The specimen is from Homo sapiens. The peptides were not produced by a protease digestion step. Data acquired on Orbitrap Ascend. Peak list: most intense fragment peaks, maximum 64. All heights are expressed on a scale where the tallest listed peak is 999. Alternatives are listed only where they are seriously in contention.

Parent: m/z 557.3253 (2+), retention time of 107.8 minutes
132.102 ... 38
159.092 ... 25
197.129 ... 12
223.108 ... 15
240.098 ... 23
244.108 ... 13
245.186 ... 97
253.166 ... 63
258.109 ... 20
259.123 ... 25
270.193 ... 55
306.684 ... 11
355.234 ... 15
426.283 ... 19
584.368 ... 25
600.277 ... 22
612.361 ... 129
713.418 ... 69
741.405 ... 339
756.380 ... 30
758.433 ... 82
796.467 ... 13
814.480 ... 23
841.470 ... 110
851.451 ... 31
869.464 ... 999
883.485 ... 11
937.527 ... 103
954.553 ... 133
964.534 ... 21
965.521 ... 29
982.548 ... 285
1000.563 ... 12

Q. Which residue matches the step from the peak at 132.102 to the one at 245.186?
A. The gap is 113.084, which matches leucine or isoleucine (L/I), residue mass 113.084.

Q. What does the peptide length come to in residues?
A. A total of 9 residues.

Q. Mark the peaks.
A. [(132.102, "y1"), (245.186, "y2"), (1000.563, "y8"), (270.193, "b2"), (426.283, "b4"), (612.361, "b5"), (306.684, "b5++"), (741.405, "b6"), (869.464, "b7"), (982.548, "b8"), (355.234, "y3-H2O"), (253.166, "b2-NH3"), (851.451, "b7-H2O"), (964.534, "b8-H2O"), (965.521, "b8-NH3"), (584.368, "a5"), (841.470, "a7"), (954.553, "a8"), (240.098, "int EQ-H2O"), (244.108, "int GW"), (258.109, "int EQ"), (159.092, "imm W")]

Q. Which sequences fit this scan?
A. IRVGWEQLL, very high

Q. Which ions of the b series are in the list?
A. b2, b4, b5, b6, b7 and b8.

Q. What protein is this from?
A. Alpha-actinin-1 (ACTN1, P12814), residues 713 to 721; it is shared, with other genes numbering 2.

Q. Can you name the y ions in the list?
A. y1, y2 and y8.

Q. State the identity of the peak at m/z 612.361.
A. The peak at m/z 612.361 is b5: the first 5 residues (IRVGW), charge 1+.